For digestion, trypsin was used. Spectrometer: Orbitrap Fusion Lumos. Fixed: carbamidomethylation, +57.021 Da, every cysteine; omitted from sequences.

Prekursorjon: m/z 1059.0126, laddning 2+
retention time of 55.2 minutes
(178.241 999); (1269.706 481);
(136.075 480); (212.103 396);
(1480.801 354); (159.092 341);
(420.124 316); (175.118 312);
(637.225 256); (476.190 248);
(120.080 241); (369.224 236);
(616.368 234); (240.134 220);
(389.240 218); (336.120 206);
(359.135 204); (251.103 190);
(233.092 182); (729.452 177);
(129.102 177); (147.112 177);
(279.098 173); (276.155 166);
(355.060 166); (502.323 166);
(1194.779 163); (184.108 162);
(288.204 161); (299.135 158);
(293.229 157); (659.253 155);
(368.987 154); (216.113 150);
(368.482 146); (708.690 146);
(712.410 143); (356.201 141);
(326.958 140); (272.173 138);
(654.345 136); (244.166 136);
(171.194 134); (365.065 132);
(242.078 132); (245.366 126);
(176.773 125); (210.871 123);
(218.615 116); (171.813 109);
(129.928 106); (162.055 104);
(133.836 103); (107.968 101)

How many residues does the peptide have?
Number of residues: 18.

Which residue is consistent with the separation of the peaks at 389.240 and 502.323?
Gap: 113.083 | Match: leucine or isoleucine (L/I) | Residue mass: 113.084

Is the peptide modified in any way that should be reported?
Yes, the peptide bears deamidation on N2.

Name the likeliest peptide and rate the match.
YN(+0.98)GWDPNPNSEILNLLEK
Confidence in the match: firm

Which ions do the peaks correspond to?
- 129.10: y1-H2O
- 136.08: immonium Y
- 147.11: y1
- 159.09: immonium W
- 251.10: a2
- 276.16: y2
- 279.10: b2
- 299.14: int. PNS
- 336.12: b3
- 359.14: int. N(+0.98)GW
- 389.24: y3
- 502.32: y4
- 616.37: y5
- 637.23: b5
- 654.35: int. PNSEIL
- 729.45: y6
- 1269.71: y11
- 1480.80: y13